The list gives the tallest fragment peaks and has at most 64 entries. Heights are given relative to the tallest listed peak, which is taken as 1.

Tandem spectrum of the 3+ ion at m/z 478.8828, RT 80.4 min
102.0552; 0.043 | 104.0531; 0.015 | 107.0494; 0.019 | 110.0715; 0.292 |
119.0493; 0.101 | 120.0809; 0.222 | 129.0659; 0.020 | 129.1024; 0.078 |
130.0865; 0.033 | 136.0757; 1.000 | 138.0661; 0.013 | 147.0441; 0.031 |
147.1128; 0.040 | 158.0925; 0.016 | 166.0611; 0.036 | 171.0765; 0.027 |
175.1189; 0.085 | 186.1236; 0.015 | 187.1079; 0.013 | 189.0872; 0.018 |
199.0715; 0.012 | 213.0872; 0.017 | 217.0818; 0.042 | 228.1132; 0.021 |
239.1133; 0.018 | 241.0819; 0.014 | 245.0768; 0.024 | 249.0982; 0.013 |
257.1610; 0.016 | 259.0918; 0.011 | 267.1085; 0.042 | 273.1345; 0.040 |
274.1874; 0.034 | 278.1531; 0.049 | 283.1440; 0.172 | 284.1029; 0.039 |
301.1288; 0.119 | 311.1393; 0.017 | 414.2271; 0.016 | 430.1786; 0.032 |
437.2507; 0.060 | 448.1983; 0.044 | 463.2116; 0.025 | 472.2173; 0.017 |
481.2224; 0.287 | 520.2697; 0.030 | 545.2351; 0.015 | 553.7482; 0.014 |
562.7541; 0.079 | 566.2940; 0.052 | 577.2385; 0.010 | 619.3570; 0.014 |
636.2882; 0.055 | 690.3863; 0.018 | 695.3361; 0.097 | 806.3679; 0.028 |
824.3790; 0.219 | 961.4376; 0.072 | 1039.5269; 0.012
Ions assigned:
175.1189  y1 +R
274.1874  y2 +V
437.2507  y3 +Y
566.2940  y4 +E
695.3361  y5 +E
824.3790  y6 +Q(+0.98)
961.4376  y7 +H
481.2224  y7++
562.7541  y8++ +Y
636.2882  y9++ +F
311.1393  b2 +YF
158.0925  y1-NH3
257.1610  y2-NH3
806.3679  y6-H2O
472.2173  y7-H2O++
553.7482  y8-H2O++
283.1440  a2
239.1133  int. HQ(+0.98)-CO
241.0819  int. Q(+0.98)E-H2O
259.0918  int. Q(+0.98)E
267.1085  int. HQ(+0.98)
273.1345  int. YH-CO
301.1288  int. YH
448.1983  int. FYH
577.2385  int. FYHQ(+0.98)
102.0552  imm. E
110.0715  imm. H
120.0809  imm. F
136.0757  imm. Y
Matches:
  YFYHQ(+0.98)EEYVR, 99%
Precursor mass error: +1.0 ppm
Intensity explained: 79%
Measured neutral mass: 1433.627 Da
Order taken from the database: none

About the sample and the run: Organism: Homo sapiens. The sample: material: formalin-fixed paraffin-embedded tumor tissue; clinical group: diffuse large B-cell lymphoma; mixed: patient tumor and super-SILAC cell line standard; extract: tryptic peptides, strong anion exchange fractionation. Peptide fragmentation: HCD.